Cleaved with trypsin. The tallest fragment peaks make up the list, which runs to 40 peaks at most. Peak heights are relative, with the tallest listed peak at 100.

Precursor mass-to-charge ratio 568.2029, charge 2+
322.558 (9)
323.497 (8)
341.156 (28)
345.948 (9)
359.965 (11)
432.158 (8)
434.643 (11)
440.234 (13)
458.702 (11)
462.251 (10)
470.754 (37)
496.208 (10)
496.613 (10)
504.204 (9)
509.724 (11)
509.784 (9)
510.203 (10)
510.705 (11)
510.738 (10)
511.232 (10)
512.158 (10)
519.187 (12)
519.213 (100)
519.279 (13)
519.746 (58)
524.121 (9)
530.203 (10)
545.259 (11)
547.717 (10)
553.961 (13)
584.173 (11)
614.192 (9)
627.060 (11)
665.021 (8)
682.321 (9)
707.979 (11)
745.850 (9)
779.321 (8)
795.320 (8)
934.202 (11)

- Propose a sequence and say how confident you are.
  {"LY[+79.9663]S[+79.9663]GDHQR": 0.99}

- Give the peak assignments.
  p-H3PO4^2 = 519.213, y6-H3PO4^2 = 341.156, y3 = 440.234, b3 = 524.121, b7-H3PO4^2 = 432.158

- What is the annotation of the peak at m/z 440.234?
  m/z 440.234 is y3: the last 3 residues (HQR), charge 1+.

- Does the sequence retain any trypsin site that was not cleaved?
  Count: 0.